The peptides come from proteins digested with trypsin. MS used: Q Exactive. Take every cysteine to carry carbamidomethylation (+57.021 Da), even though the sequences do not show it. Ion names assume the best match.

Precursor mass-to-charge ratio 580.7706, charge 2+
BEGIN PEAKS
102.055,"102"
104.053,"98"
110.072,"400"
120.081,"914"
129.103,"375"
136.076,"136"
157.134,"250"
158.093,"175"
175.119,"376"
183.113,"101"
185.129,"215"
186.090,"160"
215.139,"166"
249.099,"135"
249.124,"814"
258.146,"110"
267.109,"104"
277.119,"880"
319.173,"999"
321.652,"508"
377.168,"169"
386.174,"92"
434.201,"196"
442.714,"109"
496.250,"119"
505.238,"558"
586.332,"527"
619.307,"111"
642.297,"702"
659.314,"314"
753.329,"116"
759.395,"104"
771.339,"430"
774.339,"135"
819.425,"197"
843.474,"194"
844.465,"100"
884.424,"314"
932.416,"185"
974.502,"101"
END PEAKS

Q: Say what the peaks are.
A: imm E (102.055); imm H (110.072); imm F (120.081); y1-NH3 (158.093); y1 (175.119); internal-EH-H2O (249.099); a2 (249.124); internal-EH (267.109); b2 (277.119); y3 (319.173); y6^2+ (321.652); y7-H2O^2+ (377.168); y7^2+ (386.174); y4 (434.201); y8^2+ (442.714); y5 (505.238); y6 (642.297); y7-H2O (753.329); y7 (771.339); y8 (884.424)

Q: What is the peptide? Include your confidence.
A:
1) FEIEHADGSR [0.99]